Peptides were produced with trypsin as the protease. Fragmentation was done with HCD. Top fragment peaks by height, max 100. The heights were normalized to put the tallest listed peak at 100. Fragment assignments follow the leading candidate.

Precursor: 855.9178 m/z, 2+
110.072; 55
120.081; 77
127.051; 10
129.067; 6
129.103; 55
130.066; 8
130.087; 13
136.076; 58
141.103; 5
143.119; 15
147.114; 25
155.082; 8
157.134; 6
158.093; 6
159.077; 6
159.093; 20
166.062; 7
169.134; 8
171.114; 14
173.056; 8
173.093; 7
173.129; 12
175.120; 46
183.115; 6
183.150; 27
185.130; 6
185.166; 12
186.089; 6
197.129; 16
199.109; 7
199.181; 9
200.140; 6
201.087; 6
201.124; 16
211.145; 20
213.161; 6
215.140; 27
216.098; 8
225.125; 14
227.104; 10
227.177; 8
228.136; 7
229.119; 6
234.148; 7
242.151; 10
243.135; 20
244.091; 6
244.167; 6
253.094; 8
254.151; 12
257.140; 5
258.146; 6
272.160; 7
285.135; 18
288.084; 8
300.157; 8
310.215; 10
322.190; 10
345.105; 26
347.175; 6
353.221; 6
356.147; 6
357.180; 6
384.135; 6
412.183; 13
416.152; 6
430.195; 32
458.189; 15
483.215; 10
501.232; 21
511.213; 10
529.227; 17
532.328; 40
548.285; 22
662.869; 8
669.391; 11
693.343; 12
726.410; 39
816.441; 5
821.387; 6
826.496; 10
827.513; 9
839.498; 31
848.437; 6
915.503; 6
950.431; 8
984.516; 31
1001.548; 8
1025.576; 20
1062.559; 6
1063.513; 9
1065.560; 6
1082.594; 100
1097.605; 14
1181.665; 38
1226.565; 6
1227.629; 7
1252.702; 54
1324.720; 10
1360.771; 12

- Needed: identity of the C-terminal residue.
  That is arginine (R).

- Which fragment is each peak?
  175.120: y1, 322.190: y2, 548.285: y4, 821.387: y7, 950.431: y8, 1063.513: y9, 1226.565: y10, 243.135: b2, 158.093: y1-NH3, 225.125: b2-H2O, 215.140: a2, 120.081: imm F, 136.076: imm Y

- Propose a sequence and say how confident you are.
  * ELIEYLEASDPEFR (confidence 99%)

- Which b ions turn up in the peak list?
  b2.

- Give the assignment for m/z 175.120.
  m/z 175.120 is y1: the last residue (R), charge 1+.

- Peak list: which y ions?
  y1, y2, y4, y7, y8, y9 and y10.